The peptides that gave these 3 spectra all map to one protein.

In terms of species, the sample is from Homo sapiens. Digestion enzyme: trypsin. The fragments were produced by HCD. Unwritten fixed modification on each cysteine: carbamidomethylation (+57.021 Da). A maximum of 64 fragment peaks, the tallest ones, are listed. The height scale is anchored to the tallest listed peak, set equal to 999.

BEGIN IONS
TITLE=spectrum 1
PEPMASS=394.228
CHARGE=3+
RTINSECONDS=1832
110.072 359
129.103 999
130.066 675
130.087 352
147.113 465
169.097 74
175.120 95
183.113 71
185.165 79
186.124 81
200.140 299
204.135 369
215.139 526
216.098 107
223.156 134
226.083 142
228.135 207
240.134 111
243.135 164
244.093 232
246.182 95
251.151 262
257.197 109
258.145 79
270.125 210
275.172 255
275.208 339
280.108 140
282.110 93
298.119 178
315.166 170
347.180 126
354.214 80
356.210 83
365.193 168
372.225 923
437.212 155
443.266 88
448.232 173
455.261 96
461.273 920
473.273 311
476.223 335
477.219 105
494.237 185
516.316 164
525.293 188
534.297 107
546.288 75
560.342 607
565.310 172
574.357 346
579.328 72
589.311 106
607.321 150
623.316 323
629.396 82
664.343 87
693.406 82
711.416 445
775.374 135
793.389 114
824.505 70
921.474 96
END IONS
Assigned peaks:
  147.113 y1
  275.208 y2
  461.273 y4
  574.357 y5
  711.416 y6
  356.210 y6^2
  824.505 y7
  534.297 y9^2
  243.135 b2
  607.321 b5
  129.103 y1-H2O
  130.087 y1-NH3
  257.197 y2-H2O
  443.266 y4-H2O
  693.406 y6-H2O
  525.293 y9-H2O^2
  589.311 b5-H2O
  215.139 a2
  579.328 a5
  315.166 int. GEK
  365.193 int. NIH
  437.212 int. HIGE
  494.237 int. ENIH
  110.072 imm(H)
Putative peptide: IENIHIGEKK [secure, 99%]

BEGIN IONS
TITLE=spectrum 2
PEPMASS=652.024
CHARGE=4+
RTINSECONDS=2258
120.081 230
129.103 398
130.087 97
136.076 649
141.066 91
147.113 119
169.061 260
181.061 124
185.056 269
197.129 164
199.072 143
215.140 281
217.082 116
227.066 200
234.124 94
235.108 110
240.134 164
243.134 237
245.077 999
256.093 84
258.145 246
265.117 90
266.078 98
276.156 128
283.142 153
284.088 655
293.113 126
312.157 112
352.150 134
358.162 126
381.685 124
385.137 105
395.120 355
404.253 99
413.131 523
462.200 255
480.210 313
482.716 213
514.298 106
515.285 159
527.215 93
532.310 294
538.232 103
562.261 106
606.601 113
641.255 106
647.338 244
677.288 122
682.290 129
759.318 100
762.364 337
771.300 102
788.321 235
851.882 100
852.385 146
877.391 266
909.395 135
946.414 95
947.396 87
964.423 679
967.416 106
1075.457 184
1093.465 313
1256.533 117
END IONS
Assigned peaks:
  147.113 y1
  276.156 y2
  404.253 y3
  532.310 y4
  647.338 y5
  762.364 y6
  381.685 y6^2
  877.391 y7
  964.423 y8
  482.716 y8^2
  1093.465 y9
  1256.533 y10
  759.318 y12^2
  851.882 y14^2
  909.395 y15^2
  606.601 y15^3
  129.103 y1-H2O
  130.087 y1-NH3
  258.145 y2-H2O
  514.298 y4-H2O
  515.285 y4-NH3
  946.414 y8-H2O
  947.396 y8-NH3
  1075.457 y9-H2O
  538.232 y9-H2O^2
  169.061 b2-H2O
  284.088 b3-H2O
  413.131 b4-H2O
  199.072 int. ES-H2O
  215.140 int. EL-CO
  217.082 int. ES
  227.066 int. DE-H2O
  243.134 int. EL
  245.077 int. DE
  265.117 int. YE-CO
  293.113 int. YE
  358.162 int. DEL
  527.215 int. FYES
  120.081 imm(F)
  136.076 imm(Y)
  852.385 y14^2 13C
Putative peptide: EGDELEDN[Deamidated]GKNFYESDDDQKEK [secure, 98%]

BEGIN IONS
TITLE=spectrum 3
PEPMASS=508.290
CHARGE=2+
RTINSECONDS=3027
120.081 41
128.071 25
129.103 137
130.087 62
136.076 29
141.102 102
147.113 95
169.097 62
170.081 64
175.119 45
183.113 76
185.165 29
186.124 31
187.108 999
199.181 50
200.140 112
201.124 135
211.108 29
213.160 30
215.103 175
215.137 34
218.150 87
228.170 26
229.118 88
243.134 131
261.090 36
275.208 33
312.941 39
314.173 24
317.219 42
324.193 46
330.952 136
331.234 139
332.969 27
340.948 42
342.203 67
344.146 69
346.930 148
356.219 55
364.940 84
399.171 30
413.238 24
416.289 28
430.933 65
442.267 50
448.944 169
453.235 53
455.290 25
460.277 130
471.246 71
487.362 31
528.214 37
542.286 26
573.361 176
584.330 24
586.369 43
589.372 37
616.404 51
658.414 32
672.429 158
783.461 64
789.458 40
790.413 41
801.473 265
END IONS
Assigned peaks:
  147.113 y1
  218.150 y2
  331.234 y3
  460.277 y4
  573.361 y5
  672.429 y6
  801.473 y7
  215.103 b2
  344.146 b3
  129.103 y1-H2O
  130.087 y1-NH3
  200.140 y2-H2O
  201.124 y2-NH3
  442.267 y4-H2O
  783.461 y7-H2O
  187.108 a2
  185.165 int. VI-CO
  211.108 int. VE-H2O
  213.160 int. VI
  229.118 int. VE
  243.134 int. IE
  314.173 int. ELA
  324.193 int. EVI-H2O
  342.203 int. EVI
  356.219 int. IEL
  455.290 int. VIEL
  471.246 int. EVIE
Putative peptide: N[Deamidated]VEVIELAK [secure, 99%]

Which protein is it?
AP-3 complex subunit beta-1 (AP3B1, O00203).

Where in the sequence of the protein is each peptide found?
EGDELEDNGKNFYESDDDQKEK (262-283), NVEVIELAK (650-658), IENIHIGEKK (914-923).

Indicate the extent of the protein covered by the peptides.
In residues: 41 of 1094, or 4%.